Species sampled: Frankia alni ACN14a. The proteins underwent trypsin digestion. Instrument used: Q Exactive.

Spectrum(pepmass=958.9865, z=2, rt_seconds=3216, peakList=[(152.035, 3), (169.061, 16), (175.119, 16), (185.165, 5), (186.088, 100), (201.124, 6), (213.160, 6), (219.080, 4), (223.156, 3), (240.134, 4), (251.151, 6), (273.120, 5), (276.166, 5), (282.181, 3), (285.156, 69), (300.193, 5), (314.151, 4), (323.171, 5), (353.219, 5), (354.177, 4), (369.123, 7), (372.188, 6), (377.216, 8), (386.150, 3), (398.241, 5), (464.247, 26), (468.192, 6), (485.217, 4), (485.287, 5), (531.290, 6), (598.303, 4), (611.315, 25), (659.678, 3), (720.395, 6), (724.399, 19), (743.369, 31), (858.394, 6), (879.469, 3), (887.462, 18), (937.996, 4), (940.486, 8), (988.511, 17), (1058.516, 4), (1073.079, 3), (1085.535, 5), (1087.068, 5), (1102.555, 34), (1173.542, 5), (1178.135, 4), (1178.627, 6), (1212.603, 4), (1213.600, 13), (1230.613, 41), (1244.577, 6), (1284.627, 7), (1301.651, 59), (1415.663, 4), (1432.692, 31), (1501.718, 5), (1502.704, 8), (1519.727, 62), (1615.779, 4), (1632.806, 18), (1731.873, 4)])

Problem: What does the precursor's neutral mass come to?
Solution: In daltons, 1915.958, from (m/z − 1.00728) × 2.

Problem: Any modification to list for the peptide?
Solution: No, there is none to report.

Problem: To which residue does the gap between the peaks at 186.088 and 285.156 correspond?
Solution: A residue mass of 99.068, that of valine (V), matches the observed gap of 99.068.

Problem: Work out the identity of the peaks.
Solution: 175.119: y1+ +R | 276.166: y2+ +T | 377.216: y3+ +T | 464.247: y4+ +S | 611.315: y5+ +F | 724.399: y6+ +L | 887.462: y7+ +Y | 988.511: y8+ +T | 1102.555: y9+ +N | 1230.613: y10+ +Q | 1301.651: y11+ +A | 1432.692: y12+ +M | 1519.727: y13+ +S | 1632.806: y14+ +L | 1731.873: y15+ +V | 186.088: b2+ +GQ | 285.156: b3+ +V | 398.241: b4+ +L | 1085.535: y9-NH3+ | 1212.603: y10-H2O+ | 1284.627: y11-NH3+ | 1415.663: y12-NH3+ | 1501.718: y13-H2O+ | 1502.704: y13-NH3+ | 1615.779: y14-NH3+ | 169.061: b2-NH3+ | 598.303: b6-H2O+ | 185.165: int(VL-CO) | 201.124: int(LS) | 213.160: int(VL) | 219.080: int(SM) | 282.181: int(VLS-H2O) | 300.193: int(VLS)

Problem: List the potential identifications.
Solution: GQVLSMAQNTYLFSTTR [0.90]